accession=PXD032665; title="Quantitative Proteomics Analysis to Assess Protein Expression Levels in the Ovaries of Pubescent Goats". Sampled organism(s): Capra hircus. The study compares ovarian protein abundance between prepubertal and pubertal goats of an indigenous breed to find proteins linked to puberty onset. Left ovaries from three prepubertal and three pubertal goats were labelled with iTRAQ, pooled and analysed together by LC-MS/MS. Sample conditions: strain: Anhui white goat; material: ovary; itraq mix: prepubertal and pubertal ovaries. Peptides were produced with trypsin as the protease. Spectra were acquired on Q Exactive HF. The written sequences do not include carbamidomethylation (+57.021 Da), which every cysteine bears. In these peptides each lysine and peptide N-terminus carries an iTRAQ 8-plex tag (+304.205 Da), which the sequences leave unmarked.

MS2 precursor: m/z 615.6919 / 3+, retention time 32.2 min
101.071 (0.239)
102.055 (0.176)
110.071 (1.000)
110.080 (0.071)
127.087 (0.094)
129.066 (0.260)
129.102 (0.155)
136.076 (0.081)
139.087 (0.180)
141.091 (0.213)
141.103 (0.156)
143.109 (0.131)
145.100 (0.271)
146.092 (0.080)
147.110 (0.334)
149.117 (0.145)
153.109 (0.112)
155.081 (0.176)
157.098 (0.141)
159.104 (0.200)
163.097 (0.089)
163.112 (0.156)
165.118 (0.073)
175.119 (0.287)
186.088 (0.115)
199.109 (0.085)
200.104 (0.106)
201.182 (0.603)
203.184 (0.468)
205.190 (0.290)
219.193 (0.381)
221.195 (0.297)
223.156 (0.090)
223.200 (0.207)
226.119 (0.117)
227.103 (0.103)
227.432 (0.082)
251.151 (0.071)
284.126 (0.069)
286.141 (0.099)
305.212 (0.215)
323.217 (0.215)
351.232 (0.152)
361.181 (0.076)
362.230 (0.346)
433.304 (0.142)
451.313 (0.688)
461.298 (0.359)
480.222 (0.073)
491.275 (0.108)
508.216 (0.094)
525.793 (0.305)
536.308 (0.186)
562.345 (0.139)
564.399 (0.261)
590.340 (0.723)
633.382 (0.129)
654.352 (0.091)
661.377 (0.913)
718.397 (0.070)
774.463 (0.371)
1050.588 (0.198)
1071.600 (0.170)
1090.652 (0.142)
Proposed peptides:
- GVEAIPEGSHIK (99%)
Mods: only the fixed ones
Mass error: -4.3 ppm
Intensity explained: 42%
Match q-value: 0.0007
Protein match: Mesoderm induction early response protein 1 (MIER1, A0A8C2NR51)
Location: 338-349
Order not shown by the fragments: P6-S9
Assigned peaks: immonium H (110.071) | b4 (661.377) | b3 (590.340) | y1 (451.313) | b5 (774.463) | b2 (461.298) | b1 (362.230) | y2 (564.399) | intact tag (305.212) | y7++ (536.308) | immonium E (102.055) | y7 (1071.600) | y3++ (351.232) | a2 (433.304) | a3 (562.345) | a4 (633.382)